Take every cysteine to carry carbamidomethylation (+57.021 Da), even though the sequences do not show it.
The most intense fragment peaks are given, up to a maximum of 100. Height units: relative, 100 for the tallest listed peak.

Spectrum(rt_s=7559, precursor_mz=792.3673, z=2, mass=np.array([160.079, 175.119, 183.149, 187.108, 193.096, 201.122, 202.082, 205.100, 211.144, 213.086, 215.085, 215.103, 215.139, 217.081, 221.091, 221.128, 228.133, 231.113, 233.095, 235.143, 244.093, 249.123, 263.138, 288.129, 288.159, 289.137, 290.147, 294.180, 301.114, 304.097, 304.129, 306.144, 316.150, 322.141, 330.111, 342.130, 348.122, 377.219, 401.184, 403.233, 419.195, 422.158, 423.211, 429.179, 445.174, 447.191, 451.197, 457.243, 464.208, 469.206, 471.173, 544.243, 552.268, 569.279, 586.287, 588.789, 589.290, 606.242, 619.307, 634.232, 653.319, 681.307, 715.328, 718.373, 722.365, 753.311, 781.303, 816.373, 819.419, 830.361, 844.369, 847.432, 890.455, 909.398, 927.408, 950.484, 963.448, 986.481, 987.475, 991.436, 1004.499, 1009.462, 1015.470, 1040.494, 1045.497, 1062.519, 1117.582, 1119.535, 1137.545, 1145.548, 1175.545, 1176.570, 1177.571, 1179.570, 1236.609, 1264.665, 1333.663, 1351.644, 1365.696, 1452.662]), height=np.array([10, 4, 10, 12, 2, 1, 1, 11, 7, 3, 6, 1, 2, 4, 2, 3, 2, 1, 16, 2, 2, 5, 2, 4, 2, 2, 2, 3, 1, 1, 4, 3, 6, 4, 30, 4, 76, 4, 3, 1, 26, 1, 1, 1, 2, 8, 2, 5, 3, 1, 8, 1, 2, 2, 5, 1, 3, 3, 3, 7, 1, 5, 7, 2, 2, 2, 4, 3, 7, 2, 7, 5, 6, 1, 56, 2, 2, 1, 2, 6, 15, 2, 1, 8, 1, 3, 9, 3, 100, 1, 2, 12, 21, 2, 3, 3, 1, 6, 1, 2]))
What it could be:
1) MTDVPLPDEEYFK - 0.99
Chemical formula: C72H106N14O24S; Share of listed intensity explained: 68%; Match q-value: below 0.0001; Protein match: Putative arsenical pump-driving ATPase 1 (arsA1, O66908); Protein positions: 179-191; Taxon: Aquifex aeolicus; Measured neutral mass: 1582.720 Da; Stretches of unproven order: M1-T2, F12-K13
Fragment annotation: 294.18 is y2, 457.24 is y3, 586.29 is y4, 715.33 is y5, 830.36 is y6, 927.41 is y7, 464.21 is y7^2, 1040.49 is y8, 1137.55 is y9, 569.28 is y9^2, 1236.61 is y10, 1351.64 is y11, 233.10 is b2, 348.12 is b3, 447.19 is b4, 544.24 is b5, 909.40 is y7-18, 1119.54 is y9-18, 215.09 is b2-18, 330.11 is b3-18, 429.18 is b4-18, 205.10 is a2, 419.20 is a4, 183.15 is internal-PL-28, 187.11 is internal-DV-28, 211.14 is internal-PL, 213.09 is internal-PD, 215.10 is internal-DV, 217.08 is internal-TD, 316.15 is internal-TDV, 342.13 is internal-PDE, 422.16 is internal-EEY, 471.17 is internal-PDEE, 552.27 is internal-PLPDE, 634.23 is internal-PDEEY, 681.31 is internal-PLPDEE, 781.30 is internal-PDEEYF

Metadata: The sample was taken from Aquifex aeolicus. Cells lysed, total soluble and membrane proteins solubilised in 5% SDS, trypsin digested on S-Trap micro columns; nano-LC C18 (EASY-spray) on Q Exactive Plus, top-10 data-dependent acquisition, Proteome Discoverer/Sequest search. Sample details: strain: VF5; material: cells; medium: SME mineral medium with thiosulfate under H2/CO2; time: late exponential phase; extract: total protein extract (5% SDS), S-Trap digestion. Protease: trypsin. Fragmentation technique: HCD.